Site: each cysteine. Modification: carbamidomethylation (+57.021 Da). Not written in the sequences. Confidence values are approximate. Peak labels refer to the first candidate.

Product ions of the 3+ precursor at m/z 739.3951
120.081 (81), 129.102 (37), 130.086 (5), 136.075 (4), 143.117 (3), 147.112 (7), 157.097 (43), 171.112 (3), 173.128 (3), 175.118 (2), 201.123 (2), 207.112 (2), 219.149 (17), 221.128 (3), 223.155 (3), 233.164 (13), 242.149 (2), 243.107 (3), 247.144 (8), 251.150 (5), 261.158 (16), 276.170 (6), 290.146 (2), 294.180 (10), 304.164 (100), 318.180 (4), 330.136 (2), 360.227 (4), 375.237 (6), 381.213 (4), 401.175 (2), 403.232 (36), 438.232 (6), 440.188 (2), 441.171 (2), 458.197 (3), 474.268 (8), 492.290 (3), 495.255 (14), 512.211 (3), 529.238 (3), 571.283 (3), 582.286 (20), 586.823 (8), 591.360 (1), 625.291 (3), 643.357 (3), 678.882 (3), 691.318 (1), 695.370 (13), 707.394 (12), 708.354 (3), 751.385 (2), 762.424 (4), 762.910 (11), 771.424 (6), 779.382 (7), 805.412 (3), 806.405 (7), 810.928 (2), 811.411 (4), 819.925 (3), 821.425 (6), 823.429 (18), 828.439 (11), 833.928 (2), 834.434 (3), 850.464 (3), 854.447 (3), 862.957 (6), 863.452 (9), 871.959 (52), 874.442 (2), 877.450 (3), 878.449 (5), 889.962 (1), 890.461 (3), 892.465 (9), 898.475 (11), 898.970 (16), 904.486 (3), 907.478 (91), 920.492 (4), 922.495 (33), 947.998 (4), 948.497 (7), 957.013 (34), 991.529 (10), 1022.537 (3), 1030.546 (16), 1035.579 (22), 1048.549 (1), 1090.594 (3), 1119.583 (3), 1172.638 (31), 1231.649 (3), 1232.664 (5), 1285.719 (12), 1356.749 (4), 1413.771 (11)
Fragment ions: 304.164 [b2] | 907.478 [y18^2+] | 120.081 [imm(F)] | 871.959 [y17^2+] | 157.097 [b1] | 129.102 [a1] | 403.232 [b3] | 957.013 [y19^2+] | 922.495 [y9] | 1172.638 [y11] | 1035.579 [y10] | 582.286 [y6] | 823.429 [y8] | 219.149 [FV-CO internal] | 1030.546 [y20^2+] | 898.970 [y18-NH3^2+] | 495.255 [y5] | 695.370 [y7] | 707.394 [y14^2+] | 1285.719 [y12] | 828.439 [y16^2+] | 762.910 [y15-NH3^2+] | 898.475 [y18-H2O^2+] | 1413.771 [y14] | 294.180 [y2] | 863.452 [y17-NH3^2+] | 474.268 [b4] | 586.823 [y11^2+] | 247.144 [FV internal] | 147.112 [y1] | 806.405 [y8-NH3] | 948.497 [y19-NH3^2+] | 438.232 [y4] | 862.957 [y17-H2O^2+] | 375.237 [a3] | 771.424 [y15^2+] | 276.170 [a2] | 251.150 [LH internal] | 130.086 [y1-NH3] | 762.424 [y15-H2O^2+] | 381.213 [y3] | 318.180 [FVA internal] | 947.998 [y19-H2O^2+] | 1356.749 [y13] | 143.117 [VA-CO internal] | 171.112 [VA internal] | 805.412 [y8-H2O] | 243.107 [NQ internal] | 223.155 [LH-CO internal] | 173.128 [LS-CO internal] | 904.486 [y9-H2O] | 819.925 [y16-NH3^2+] | 678.882 [y13^2+] | 401.175 [ASNQ internal] | 242.149 [QL internal] | 201.123 [LS internal]
ID: [Carbamyl]-LFVASNQGALHIVQLSGGSFK
Estimated probability: 99%
Elemental formula: C100H158N28O29 | Mass error: -5.2 ppm | Taxon: Homo sapiens | Neutral mass: 2215.163 Da

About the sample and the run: Sample origin: Homo sapiens. Sample conditions: run type: fraction series; strain: HEK293; material: cells; dose: 1 mg peptide; fraction: 06. The peptides come from proteins digested with trypsin. Ion dissociation was performed by HCD.